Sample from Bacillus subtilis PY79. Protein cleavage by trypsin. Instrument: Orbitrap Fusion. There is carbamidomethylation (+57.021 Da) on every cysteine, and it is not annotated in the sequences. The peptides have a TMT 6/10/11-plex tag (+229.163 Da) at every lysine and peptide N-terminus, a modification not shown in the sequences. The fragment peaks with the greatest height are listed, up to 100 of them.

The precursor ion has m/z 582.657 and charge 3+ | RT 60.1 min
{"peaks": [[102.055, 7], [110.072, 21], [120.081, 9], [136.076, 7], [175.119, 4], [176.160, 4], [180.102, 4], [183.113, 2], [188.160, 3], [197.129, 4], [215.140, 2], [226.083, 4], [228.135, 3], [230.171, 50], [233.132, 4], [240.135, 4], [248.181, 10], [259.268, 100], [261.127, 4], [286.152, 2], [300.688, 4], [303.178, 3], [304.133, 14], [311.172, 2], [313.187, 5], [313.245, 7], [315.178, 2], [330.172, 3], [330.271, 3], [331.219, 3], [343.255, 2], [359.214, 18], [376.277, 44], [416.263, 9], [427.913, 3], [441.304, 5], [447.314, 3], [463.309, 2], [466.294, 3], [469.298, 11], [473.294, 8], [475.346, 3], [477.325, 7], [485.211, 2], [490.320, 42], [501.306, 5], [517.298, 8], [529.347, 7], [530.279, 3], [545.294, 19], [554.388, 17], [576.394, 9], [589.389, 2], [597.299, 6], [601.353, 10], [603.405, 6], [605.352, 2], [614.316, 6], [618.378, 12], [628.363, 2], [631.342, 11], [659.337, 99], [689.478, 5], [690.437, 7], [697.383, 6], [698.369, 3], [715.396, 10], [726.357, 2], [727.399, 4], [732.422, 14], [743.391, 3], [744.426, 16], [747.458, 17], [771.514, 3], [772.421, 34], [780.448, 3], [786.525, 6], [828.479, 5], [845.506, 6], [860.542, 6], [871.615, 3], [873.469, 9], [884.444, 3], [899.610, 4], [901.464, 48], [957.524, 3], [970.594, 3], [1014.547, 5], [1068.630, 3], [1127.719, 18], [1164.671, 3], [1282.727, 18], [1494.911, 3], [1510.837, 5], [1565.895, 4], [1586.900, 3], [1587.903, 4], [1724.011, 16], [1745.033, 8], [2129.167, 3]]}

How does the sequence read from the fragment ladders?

The precursor's neutral mass is 1744.949 Da, given m/z 582.657 and charge 3+.

y series | from C-terminus | start H2O + H+ (19.018):
y1 376.277: +357.259 = K(+229.16)
y2 490.320: +114.043 = N
y3 618.378: +128.058 = Q
y4 732.422: +114.044 = N
y5 845.506: +113.084 = L/I
Spacing between the final y ion and MH+: 900.45 = a gap (residues unknown)

In the b series, reading runs from the N-terminus and begins at a proton (1.007):
b1 359.214: +358.207 = E with the terminal +229.16
b2 545.294: +186.080 = W
b3 659.337: +114.043 = N
b4 772.421: +113.084 = L/I
b5 901.464: +129.043 = E
b6 1014.547: +113.083 = L/I

Result: EWNIELNQNK, 1744.951 Da (calculated). Telling L from I takes more than these masses.

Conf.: 99%
Fragment assignments: imm. E = 102.055 | internal NI = 228.135 | cleaved tag = 230.171 | a1 = 331.219 | b1 = 359.214 | y1 = 376.277 | y2-NH3 = 473.294 | y2 = 490.320 | a2 = 517.298 | b2 = 545.294 | y3-NH3 = 601.353 | y3 = 618.378 | a3 = 631.342 | b3 = 659.337 | y4-NH3 = 715.396 | y4 = 732.422 | a4 = 744.426 | b4 = 772.421 | y5-NH3 = 828.479 | y5 = 845.506 | a5 = 873.469 | b5-NH3 = 884.444 | b5 = 901.464 | y6-NH3 = 957.524 | b6 = 1014.547